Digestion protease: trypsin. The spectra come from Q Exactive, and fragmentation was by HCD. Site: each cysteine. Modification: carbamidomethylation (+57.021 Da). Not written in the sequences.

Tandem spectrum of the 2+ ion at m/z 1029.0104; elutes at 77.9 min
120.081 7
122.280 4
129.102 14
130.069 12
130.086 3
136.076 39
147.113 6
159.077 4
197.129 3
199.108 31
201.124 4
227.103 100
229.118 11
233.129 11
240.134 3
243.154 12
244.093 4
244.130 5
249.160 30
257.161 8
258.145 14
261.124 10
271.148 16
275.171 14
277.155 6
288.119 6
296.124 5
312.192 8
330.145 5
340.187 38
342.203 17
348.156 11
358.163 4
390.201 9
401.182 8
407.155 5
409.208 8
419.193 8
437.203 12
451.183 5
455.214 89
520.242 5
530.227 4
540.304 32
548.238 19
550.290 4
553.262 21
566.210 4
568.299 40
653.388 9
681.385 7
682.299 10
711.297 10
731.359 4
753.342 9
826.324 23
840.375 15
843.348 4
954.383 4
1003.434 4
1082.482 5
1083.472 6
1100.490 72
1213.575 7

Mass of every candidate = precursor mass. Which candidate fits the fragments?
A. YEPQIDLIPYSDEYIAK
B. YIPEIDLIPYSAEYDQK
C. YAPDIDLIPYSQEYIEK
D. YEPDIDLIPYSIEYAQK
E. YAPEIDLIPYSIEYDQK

Answer: B, YIPEIDLIPYSAEYDQK. In terms of matched b and y ions, the counts are 1 for A, 12 for B, 1 for C, 2 for D and 5 for E.

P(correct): 99%
Ions assigned: 129.102 is y1-H2O, 130.086 is y1-NH3, 136.076 is immonium Y, 147.113 is y1, 249.160 is a2, 257.161 is y2-H2O, 258.145 is y2-NH3, 275.171 is y2, 277.155 is b2, 288.119 is int SAE, 330.145 is int PYS-H2O, 340.187 is int IPE, 342.203 is int IDL, 348.156 is int PYS, 358.163 is int EID, 390.201 is y3, 407.155 is int YDQ, 419.193 is int PYSA, 451.183 is int YSAE, 455.214 is int PEID, 548.238 is int PYSAE, 553.262 is y4, 568.299 is int PEIDL, 681.385 is int PEIDLI, 682.299 is y5, 711.297 is int PYSAEY, 731.359 is b6, 753.342 is y6, 840.375 is y7, 1003.434 is y8, 1082.482 is y9-H2O, 1083.472 is y9-NH3, 1100.490 is y9, 1213.575 is y10